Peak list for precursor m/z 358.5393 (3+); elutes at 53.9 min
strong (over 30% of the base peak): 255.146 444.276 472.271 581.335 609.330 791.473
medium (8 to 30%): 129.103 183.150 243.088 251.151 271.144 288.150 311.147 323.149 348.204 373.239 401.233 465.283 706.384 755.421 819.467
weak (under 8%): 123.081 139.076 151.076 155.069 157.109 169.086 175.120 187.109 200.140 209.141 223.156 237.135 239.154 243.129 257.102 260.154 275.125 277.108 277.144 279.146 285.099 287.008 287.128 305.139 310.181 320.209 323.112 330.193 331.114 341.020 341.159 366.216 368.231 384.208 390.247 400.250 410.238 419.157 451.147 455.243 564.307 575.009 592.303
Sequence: RMLAHPLHV (prob. 0.99)
Modified residues: none; Monoisotopic mass: 1072.5964 Da; Precursor error: -0.3 ppm; Bond coverage: 6 of 8; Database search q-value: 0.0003; From protein: Mitochondrial carrier homolog 1 (MTCH1, Q9NZJ7); Residues: 209-217; Protein's organism: Homo sapiens; Precursor neutral mass: 1072.596 Da; Residues the ladder does not order: R1-M2, H8-V9
Annotated peaks:
223.156  int LH-CO
237.135  y2-H2O
251.151  int LH
255.146  y2
260.154  a2
288.150  b2
348.204  int HPL
368.231  y3
373.239  a3
384.208  b3-NH3
401.233  b3
410.238  b7²⁺
444.276  a4
455.243  b4-NH3
465.283  y4
472.271  b4
581.335  a5
592.303  b5-NH3
609.330  b5
706.384  b6
791.473  a7
819.467  b7

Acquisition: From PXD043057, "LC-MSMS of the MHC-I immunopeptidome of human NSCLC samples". Species of origin: Homo sapiens. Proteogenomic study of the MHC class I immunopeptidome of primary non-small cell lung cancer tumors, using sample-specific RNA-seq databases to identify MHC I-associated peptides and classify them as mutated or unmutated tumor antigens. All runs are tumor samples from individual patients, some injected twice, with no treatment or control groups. Sample conditions: material: lung tumor tissue; clinical group: non-small cell lung carcinoma; extract: MHC class I immunoprecipitation (W6/32), eluted peptides. The workflow contained no protease digestion step. For these measurements the instrument was orbitrap.